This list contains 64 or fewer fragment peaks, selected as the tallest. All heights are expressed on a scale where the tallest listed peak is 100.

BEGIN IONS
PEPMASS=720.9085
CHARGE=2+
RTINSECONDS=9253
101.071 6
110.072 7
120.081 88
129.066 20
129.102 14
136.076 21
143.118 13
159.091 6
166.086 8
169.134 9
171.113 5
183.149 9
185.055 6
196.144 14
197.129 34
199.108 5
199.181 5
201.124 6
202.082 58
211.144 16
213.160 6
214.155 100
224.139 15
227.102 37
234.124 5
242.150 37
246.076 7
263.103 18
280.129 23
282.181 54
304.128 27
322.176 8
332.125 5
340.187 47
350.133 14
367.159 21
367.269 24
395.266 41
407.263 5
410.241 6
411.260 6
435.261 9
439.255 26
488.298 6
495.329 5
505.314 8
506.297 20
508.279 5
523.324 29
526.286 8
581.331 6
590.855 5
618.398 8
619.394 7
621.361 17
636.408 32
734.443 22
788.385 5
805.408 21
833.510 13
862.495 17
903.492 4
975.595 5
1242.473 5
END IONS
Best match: QIPLALPELVSNF - 99%
Mods: none; Elemental formula: C68H109N15O19; Theoretical neutral mass: 1439.8024 Da; Precursor mass error: +0.0 ppm; Cleavages seen: 8 of 12; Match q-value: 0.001; Taxon: Nematostella vectensis; Neutral mass: 1439.802 Da; Specificity: one end was not made by the enzyme; Order not fixed by the main ion series: Q1-I2, P3-A5, P7-E8
What each peak is:
166.086,y1
280.129,y2
367.159,y3
805.408,y7
242.150,b2
523.324,b5
636.408,b6
862.495,b8
975.595,b9
263.103,y2-NH3
350.133,y3-NH3
788.385,y7-NH3
224.139,b2-H2O
322.176,b3-NH3
435.261,b4-NH3
505.314,b5-H2O
506.297,b5-NH3
618.398,b6-H2O
101.071,a1
214.155,a2
495.329,a5
183.149,int. IP-CO
199.108,int. PE-CO
202.082,int. SN
211.144,int. IP
213.160,int. LV
227.102,int. PE
282.181,int. PLA
340.187,int. LPE
395.266,int. IPLA
439.255,int. PELV
526.286,int. PELVS
621.361,int. PLALPE
120.081,immonium F

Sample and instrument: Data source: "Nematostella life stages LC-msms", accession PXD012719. Taxonomy: Nematostella vectensis. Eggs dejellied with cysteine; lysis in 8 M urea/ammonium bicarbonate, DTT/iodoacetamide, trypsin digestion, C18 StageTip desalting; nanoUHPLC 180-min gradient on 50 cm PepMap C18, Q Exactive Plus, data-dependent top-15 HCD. Digestion protease: trypsin. Fragmentation = HCD.